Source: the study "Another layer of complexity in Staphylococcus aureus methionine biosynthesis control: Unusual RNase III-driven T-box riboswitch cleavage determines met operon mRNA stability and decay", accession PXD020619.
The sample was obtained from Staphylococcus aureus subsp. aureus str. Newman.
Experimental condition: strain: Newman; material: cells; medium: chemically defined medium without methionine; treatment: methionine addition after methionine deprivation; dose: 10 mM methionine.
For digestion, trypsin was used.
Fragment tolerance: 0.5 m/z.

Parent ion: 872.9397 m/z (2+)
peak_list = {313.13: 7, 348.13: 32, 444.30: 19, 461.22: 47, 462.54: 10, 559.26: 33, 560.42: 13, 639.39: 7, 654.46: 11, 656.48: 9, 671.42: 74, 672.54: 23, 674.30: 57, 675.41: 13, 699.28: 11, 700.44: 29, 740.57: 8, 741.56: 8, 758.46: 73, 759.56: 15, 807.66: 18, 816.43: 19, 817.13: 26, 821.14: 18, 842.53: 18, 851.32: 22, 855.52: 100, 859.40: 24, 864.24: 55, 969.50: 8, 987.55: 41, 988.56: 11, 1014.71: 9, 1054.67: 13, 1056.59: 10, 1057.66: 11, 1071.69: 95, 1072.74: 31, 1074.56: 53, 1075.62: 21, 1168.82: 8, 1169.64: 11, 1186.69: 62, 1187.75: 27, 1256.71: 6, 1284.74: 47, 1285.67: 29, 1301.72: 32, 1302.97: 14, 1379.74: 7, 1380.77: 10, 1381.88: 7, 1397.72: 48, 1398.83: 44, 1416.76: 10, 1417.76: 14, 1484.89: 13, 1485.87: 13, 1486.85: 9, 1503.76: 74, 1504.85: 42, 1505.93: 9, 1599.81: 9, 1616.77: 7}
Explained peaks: 1071.69 (y10), 671.42 (y6), 1503.76 (y14), 758.46 (y7), 1186.69 (y11), 674.30 (b6), 864.24 (p-H2O++), 1074.56 (b10), 1397.72 (b13), 461.22 (y4), 1284.74 (b12), 1398.83 (b13 isotope), 1504.85 (y14 isotope), 987.55 (b9), 559.26 (b5), 348.13 (y3), 1301.72 (y12), 1072.74 (y10 isotope), 1285.67 (b12 isotope), 1187.75 (y11 isotope), 859.40 (b8), 672.54 (y6 isotope), 1075.62 (b10 isotope), 444.30 (b4), 816.43 (y15++), 842.53 (b8-NH3), 807.66 (y15-H2O++), 759.56 (y7 isotope), 1484.89 (b14), 1485.87 (b14 isotope), 1054.67 (y10-NH3), 560.42 (b5 isotope), 675.41 (b6 isotope), 988.56 (b9 isotope), 1169.64 (y11-NH3), 654.46 (y6-NH3), 1416.76 (y13), 1380.77 (b13-NH3), 1056.59 (b10-H2O), 656.48 (b6-H2O), 1014.71 (y9), 740.57 (y7-H2O), 969.50 (b9-H2O), 1381.88 (b13-NH3 isotope), 1379.74 (b13-H2O), 1256.71 (a12)
Peptide call: LKSDDDGQQSPILSNK - high
Mods: none; Chemical formula: C72H121N21O29; Matched intensity: 81%; Bonds covered: 13 of 15; Protein: Heme oxygenase (staphylobilin-producing) 2 (isdI, A6QDF1); Position in protein: 81-96; Organism: Staphylococcus aureus; Neutral mass: 1743.865 Da; Order not fixed by the main ion series: P11-I12, N15-K16